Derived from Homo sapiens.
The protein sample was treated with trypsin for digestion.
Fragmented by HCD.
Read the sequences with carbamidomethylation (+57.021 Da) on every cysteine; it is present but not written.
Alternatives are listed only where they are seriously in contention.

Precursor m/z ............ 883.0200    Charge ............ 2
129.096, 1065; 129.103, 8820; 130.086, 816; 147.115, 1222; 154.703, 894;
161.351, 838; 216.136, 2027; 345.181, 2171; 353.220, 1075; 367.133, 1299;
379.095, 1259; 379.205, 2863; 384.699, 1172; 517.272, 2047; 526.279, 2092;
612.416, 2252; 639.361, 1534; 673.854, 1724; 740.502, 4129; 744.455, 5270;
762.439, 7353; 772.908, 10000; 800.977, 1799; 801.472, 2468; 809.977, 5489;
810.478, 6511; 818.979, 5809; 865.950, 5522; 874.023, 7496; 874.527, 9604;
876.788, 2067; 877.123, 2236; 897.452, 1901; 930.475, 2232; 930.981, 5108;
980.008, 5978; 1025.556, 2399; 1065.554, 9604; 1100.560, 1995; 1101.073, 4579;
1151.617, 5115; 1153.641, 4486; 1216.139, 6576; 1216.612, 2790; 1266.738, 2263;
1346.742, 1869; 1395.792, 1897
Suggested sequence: KLKELKKEELFTMK - 0.99
Molecular formula: C81H141N19O22S; Theoretical neutral mass: 1764.0219 Da; Precursor mass error: +2.0 ppm; Matched intensity: 49%; Cleavages seen: 11 of 13; Source protein: PDZ domain-containing protein GIPC2 (GIPC2, Q8TF65); Protein's organism: Homo sapiens; Stretches of unproven order: K3-E4
Matched peaks:
129.096, 1065 n/a; 129.103, 8820 y1-H2O; 130.086, 816 y1-NH3; 147.115, 1222 y1; 154.703, 894 n/a;
161.351, 838 n/a; 216.136, 2027 n/a; 345.181, 2171 n/a; 353.220, 1075 n/a; 367.133, 1299 n/a;
379.095, 1259 n/a; 379.205, 2863 y3; 384.699, 1172 n/a; 517.272, 2047 n/a; 526.279, 2092 y4;
612.416, 2252 b5; 639.361, 1534 y5; 673.854, 1724 n/a; 740.502, 4129 n/a; 744.455, 5270 b12++;
762.439, 7353 y12++; 772.908, 10000 n/a; 800.977, 1799 b13-H2O++; 801.472, 2468 b13-NH3++; 809.977, 5489 b13++;
810.478, 6511 b13++ iso1; 818.979, 5809 y13++; 865.950, 5522 n/a; 874.023, 7496 precursor-H2O++; 874.527, 9604 precursor-H2O++ iso1;
876.788, 2067 n/a; 877.123, 2236 n/a; 897.452, 1901 y7; 930.475, 2232 n/a; 930.981, 5108 n/a;
980.008, 5978 n/a; 1025.556, 2399 y8; 1065.554, 9604 n/a; 1100.560, 1995 n/a; 1101.073, 4579 n/a;
1151.617, 5115 n/a; 1153.641, 4486 y9; 1216.139, 6576 n/a; 1216.612, 2790 n/a; 1266.738, 2263 y10;
1346.742, 1869 n/a; 1395.792, 1897 n/a